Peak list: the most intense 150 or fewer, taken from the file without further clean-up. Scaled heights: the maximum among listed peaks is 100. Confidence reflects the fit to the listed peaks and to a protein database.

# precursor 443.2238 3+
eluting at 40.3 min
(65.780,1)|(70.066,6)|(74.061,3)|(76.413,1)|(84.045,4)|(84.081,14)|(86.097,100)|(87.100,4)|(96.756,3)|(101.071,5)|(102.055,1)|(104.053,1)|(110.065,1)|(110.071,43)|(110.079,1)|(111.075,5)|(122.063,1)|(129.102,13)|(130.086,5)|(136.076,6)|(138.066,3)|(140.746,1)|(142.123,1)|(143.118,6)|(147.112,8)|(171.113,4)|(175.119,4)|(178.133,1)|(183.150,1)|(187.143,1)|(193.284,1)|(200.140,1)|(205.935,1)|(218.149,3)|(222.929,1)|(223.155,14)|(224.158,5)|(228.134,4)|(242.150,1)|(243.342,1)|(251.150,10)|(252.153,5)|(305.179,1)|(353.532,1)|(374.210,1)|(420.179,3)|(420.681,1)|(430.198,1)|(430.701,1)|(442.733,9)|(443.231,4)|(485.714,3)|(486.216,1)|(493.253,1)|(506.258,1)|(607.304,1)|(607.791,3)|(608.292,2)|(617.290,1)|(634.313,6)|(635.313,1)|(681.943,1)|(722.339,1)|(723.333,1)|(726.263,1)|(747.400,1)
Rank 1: LGGIQHDNSTSAK
Probability correct: 0.99
Could also be: none
Chemical formula: C54H90N18O21; Precursor mass error: -2.4 ppm; Share of listed intensity explained: 70%; Bond coverage: 8 of 12; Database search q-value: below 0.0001; Protein: SAM domain-containing protein (TRIADDRAFT_57123, B3S0P3); Position in protein: 193-205; Order taken from the database: I4-Q5, H6-D7, N8-T10
Peak labels:
ion	m/z
y1++	74.061
imm Q-NH3	84.045
imm K-NH3	84.081
imm L/I	86.097
imm L/I M+1	87.100
imm Q	101.071
imm H	110.071
imm H M+1	111.075
y1-H2O	129.102
y1-NH3	130.086
a2	143.118
y1	147.112
b2	171.113
a3	200.140
y2	218.149
b3	228.134
internal IQ	242.150
y3	305.179
y8++	430.198
y8++ M+1	430.701
y9-NH3++	485.714
y9-NH3++ M+1	486.216
y6	607.304
y12++	607.791
y12++ M+1	608.292

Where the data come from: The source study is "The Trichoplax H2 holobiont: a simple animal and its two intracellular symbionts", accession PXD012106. The sample under study is from Trichoplax sp. H2. Protease: trypsin. The measurements used Q Exactive as the mass spectrometer and HCD for fragmentation.